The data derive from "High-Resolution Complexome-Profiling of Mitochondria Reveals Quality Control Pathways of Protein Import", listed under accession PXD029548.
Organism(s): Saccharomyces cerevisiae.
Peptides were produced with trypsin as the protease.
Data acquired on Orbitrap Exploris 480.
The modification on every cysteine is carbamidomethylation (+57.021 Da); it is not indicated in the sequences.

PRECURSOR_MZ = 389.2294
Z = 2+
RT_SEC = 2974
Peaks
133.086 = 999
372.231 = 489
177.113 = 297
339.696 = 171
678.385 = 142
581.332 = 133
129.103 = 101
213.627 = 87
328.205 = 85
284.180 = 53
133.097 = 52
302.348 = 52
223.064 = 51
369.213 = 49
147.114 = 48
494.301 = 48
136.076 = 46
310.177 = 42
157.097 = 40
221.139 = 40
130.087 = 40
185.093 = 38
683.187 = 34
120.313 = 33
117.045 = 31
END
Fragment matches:
147.114  y1
310.177  y2
494.301  y4
581.332  y5
678.385  y6
339.696  y6 2+
129.103  y1-H2O
130.087  y1-NH3
369.213  PSLA internal
136.076  imm Y
Possible peptides:
1. VPSLAYK (prob. 99%)
Mods: none
Molecular formula: C37H60N8O10
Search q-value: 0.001
From protein: Protein ECM18 (ECM18, Q04623)
Position in protein: 333-339
Species: Saccharomyces cerevisiae
Order not fixed by the main ion series: L4-A5